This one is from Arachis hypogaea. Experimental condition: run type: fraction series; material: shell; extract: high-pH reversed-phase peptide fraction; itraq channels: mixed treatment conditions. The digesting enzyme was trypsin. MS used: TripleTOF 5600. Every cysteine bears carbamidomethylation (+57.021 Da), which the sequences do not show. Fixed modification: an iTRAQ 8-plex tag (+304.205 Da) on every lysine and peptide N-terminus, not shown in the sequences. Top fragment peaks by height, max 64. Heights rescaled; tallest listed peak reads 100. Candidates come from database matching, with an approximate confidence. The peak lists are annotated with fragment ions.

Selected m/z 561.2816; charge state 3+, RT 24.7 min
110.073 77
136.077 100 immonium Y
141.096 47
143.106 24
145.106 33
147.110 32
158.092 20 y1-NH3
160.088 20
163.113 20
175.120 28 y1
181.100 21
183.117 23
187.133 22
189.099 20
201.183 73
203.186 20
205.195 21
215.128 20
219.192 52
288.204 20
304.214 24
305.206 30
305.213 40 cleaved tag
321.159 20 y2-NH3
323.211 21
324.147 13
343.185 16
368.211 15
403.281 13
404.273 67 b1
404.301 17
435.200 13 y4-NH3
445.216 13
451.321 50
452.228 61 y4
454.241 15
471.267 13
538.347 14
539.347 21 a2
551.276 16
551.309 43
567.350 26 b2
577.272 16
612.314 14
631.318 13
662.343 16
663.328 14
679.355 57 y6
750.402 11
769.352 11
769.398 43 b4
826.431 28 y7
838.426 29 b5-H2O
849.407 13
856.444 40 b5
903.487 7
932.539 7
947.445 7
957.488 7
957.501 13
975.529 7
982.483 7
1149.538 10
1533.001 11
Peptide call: VYSDSFQVGGYR
Confidence in the match: high
Other contenders: n/a
Modified residues: only the fixed ones | Monoisotopic mass: 1680.8414 Da | Precursor mass error: -11.0 ppm | Backbone bonds with an ion: 7 of 11 | Neutral mass: 1680.823 Da | Stretches of unproven order: S3-D4, Q7-V8, G9-Y11